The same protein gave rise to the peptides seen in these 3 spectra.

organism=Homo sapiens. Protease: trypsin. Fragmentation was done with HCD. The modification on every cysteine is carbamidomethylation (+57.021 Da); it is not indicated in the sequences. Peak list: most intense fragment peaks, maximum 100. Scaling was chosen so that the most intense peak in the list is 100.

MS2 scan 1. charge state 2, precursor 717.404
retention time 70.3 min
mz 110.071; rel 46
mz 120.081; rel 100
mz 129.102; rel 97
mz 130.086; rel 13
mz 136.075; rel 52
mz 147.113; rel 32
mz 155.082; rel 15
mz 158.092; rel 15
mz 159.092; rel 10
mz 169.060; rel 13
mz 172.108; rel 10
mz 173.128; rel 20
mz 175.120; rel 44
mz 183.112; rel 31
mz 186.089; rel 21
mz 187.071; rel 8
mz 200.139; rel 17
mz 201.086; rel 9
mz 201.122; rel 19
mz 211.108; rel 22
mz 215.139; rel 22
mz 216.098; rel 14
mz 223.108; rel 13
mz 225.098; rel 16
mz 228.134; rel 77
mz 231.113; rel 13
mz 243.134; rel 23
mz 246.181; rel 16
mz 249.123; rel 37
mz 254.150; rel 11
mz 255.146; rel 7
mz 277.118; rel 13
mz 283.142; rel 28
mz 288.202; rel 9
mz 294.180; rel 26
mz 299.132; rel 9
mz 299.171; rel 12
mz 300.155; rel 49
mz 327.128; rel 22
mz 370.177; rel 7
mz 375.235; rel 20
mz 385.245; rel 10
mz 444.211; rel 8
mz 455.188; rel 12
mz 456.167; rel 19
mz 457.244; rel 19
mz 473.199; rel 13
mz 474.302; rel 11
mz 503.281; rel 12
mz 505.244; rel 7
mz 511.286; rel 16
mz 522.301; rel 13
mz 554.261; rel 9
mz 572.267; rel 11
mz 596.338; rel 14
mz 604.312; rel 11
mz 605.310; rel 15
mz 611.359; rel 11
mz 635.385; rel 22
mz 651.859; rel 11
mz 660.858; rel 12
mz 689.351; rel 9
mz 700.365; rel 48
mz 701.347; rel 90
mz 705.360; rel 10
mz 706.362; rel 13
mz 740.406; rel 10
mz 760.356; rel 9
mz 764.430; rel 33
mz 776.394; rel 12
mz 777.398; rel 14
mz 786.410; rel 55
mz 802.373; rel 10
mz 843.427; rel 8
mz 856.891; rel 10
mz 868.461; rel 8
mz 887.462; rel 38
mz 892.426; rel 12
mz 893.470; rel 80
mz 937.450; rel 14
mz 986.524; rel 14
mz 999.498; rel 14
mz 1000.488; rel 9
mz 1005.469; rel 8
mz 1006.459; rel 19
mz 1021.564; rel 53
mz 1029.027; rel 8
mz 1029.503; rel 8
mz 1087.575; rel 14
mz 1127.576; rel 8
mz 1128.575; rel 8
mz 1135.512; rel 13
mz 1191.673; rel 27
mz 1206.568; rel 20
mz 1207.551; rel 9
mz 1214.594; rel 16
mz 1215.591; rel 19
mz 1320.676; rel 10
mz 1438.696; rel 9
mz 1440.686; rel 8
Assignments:
  136.075 immonium Y
  158.092 y1-17
  175.120 y1
  215.139 a2
  243.134 b2
  288.202 y2
  300.155 b3
  511.286 y8^2
  522.301 y4
  596.338 y10^2
  635.385 y5
  651.859 y11-18^2
  660.858 y11^2
  764.430 y6
  893.470 y7
  1021.564 y8
  1191.673 y10
Possible identities:
1. IEGLKEELAYLR | 0.99

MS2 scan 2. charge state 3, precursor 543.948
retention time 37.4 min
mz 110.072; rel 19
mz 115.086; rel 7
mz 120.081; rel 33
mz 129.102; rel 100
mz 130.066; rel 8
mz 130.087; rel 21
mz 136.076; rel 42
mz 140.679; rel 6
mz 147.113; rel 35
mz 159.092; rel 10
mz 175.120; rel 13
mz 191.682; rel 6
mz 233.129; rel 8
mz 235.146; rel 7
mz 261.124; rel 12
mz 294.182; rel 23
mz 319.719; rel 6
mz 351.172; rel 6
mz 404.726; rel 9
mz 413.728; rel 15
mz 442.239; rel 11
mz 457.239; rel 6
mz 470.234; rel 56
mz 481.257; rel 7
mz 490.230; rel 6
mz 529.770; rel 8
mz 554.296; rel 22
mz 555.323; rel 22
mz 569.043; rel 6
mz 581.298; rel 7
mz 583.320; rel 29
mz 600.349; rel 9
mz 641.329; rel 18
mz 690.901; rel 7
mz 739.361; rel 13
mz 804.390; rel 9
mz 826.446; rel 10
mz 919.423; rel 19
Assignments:
  120.081 immonium F
  129.102 y1-18
  130.087 y1-17
  136.076 immonium Y
  147.113 y1
  233.129 internal-PY-28
  261.124 internal-PY
  294.182 y2
  404.726 b7-18^2
  413.728 b7^2
  442.239 a4
  457.239 y3
  470.234 b4
  529.770 b9-18^2
  554.296 y4
  555.323 a5
  583.320 b5
  641.329 y5
  804.390 y6
  826.446 b7
  919.423 y7
Possible identities:
1. RPSEIKDYSPYFK | 0.99

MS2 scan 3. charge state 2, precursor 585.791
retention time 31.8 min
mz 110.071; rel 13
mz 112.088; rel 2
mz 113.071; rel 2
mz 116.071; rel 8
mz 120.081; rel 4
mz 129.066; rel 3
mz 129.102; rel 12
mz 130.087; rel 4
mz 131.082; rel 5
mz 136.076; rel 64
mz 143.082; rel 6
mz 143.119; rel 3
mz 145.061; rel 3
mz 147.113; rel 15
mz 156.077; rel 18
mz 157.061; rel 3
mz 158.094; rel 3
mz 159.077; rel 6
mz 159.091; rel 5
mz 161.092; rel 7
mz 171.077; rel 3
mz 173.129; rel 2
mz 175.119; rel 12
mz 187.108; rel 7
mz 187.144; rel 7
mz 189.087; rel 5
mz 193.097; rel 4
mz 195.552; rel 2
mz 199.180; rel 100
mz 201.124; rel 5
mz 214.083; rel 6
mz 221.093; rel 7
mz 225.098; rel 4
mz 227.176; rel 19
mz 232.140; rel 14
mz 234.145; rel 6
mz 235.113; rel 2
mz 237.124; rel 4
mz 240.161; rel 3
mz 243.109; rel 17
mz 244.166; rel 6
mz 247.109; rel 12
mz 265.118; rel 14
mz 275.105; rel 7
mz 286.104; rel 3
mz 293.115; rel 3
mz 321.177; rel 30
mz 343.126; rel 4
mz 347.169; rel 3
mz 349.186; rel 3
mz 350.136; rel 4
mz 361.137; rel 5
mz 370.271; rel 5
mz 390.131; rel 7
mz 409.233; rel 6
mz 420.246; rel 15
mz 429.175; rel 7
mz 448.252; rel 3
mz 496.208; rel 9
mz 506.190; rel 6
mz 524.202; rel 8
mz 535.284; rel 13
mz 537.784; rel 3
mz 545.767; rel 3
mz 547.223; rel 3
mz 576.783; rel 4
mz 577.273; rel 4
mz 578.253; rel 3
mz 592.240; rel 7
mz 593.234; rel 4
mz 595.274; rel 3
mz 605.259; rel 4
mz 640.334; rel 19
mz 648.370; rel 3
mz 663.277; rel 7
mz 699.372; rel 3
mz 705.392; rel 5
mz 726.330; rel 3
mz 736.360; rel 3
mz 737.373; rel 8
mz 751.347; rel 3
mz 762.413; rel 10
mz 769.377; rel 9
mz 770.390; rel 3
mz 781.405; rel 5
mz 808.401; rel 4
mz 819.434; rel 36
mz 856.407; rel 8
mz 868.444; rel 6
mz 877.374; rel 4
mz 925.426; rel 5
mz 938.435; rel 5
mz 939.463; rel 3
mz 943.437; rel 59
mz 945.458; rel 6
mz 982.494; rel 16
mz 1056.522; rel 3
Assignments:
  112.088 immonium R-17
  136.076 immonium Y
  158.094 y1-17
  161.092 a2
  171.077 b2-18
  175.119 y1
  189.087 b2
  349.186 y3
  448.252 y4
  535.284 y5
  576.783 precursor-18^2
  577.273 precursor-17^2
  648.370 y6
  705.392 y7
  762.413 y8
  819.434 y9
  982.494 y10
Possible identities:
1. STYGGGLSVSSR | 0.99

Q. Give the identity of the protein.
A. Keratin, type I cytoskeletal 16 (KRT16, P08779).

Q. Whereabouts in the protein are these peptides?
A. STYGGGLSVSSR (44-55), RPSEIKDYSPYFK (157-169), IEGLKEELAYLR (241-252).

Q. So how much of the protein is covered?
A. 8% coverage, from 37 of 473 residues.